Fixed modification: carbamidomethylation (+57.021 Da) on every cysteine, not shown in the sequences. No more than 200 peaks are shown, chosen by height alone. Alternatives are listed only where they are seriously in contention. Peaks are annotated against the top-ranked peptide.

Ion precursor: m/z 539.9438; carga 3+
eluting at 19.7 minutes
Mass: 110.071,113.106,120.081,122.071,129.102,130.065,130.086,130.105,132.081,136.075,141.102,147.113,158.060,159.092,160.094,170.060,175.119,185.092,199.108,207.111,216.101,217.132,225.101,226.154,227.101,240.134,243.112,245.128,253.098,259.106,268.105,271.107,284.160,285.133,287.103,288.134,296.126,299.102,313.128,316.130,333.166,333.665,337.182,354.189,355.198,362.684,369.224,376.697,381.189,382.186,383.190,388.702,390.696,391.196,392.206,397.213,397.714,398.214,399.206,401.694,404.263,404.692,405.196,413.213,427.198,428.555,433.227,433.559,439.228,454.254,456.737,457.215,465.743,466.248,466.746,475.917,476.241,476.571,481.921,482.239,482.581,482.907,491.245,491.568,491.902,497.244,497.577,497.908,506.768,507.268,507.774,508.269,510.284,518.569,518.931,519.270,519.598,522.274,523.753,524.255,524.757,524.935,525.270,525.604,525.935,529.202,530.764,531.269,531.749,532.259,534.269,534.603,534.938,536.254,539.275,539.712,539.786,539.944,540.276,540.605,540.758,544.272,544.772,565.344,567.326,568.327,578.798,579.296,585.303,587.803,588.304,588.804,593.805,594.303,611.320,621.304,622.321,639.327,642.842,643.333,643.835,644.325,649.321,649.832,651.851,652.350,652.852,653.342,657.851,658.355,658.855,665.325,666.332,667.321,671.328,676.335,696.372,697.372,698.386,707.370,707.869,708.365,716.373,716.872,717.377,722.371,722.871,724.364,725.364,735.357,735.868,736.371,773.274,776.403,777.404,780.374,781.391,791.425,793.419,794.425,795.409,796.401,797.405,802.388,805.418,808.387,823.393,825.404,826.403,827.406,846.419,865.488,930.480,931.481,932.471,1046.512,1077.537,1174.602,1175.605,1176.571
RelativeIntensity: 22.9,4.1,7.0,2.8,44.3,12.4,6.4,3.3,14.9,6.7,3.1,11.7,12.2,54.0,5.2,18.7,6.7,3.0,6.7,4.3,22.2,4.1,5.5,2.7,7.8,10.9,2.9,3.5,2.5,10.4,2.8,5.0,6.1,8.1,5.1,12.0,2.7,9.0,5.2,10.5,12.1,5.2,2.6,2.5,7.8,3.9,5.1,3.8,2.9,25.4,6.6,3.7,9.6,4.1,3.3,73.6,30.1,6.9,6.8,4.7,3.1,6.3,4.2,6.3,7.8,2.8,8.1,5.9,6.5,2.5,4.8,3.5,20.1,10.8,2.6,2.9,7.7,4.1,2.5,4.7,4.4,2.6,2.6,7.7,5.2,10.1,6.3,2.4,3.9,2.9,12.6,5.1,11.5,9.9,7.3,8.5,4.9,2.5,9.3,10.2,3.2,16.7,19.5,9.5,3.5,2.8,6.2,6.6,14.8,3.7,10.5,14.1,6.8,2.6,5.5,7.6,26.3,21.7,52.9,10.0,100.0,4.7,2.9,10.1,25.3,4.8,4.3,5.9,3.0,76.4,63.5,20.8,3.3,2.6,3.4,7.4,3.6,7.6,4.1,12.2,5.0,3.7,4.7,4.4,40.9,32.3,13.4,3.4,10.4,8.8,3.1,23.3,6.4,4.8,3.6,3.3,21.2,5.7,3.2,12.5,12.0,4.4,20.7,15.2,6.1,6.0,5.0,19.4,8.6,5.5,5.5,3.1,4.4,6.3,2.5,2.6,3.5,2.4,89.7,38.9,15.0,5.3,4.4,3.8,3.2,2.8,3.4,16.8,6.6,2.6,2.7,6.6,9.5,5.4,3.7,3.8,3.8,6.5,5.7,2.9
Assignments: y6 (793.419), y9++ (587.803), y6++ (397.213), y9++ isotope (588.304), imm(W) (159.092), y1-H2O (129.102), y10++ (651.851), y6 isotope (794.425), y10++ isotope (652.350), y6++ isotope (397.714), int. PFH (382.186), y4 (567.326), imm(H) (110.071), precursor+++ (539.944), y5 (696.372), y9++ 2nd isotope (588.804), y11++ (716.373), y7++ (465.743), b6 (825.404), y11++ isotope (716.872), precursor-NH3+++ isotope (534.603), y10++ 2nd isotope (652.852), y11-H2O++ (707.370), y10-NH3++ (643.333), y11-H2O++ isotope (707.869), a2 (288.134), y1 (147.113), int. KPFH (510.284), y7++ isotope (466.248), precursor-NH3+++ (534.269), b2 (316.130), b4-NH3 (524.255), y7 (930.480), int. FH (285.133), b3-NH3 (427.198), int. EKP (355.198), int. PE (227.101), imm(F) (120.081), y6++ 2nd isotope (398.214), precursor-NH3+++ 2nd isotope (534.938), imm(Y) (136.075), int. PE-CO (199.108), y8-NH3++ isotope (531.269), int. PFH isotope (383.190), b6 isotope (826.403), y9 (1174.602), y1-NH3 (130.086), b6-NH3++ (404.692), y8-NH3++ (530.764), y11++ 2nd isotope (717.377), y9-NH3++ (579.296), y9 isotope (1175.605), y5 isotope (697.372), y7 isotope (931.481), imm(W) isotope (160.094), y10-NH3++ isotope (643.835), y4 isotope (568.327), y7-H2O++ (456.737), y11-H2O++ 2nd isotope (708.365), a6 (797.405), y9-H2O++ (578.798), b6-NH3++ isotope (405.196), y10-H2O++ (642.842), int. PF-CO (217.132), y6-NH3++ (388.702), int. PF (245.128), y9+++ (392.206), y1-H2O isotope (130.105), y3 (404.263), int. KP (226.154), b6 2nd isotope (827.406), y7++ 2nd isotope (466.746)
Likeliest peptide: WEKPFHPEYTRK
Assignment confidence: 99%
Mods: none; Precursor mass error: -0.2 ppm; Matched intensity: 54%; Cleavages seen: 9 of 11; Neutral mass: 1616.810 Da

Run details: Precursor fragmentation: HCD. The sample consists of synthetic peptides.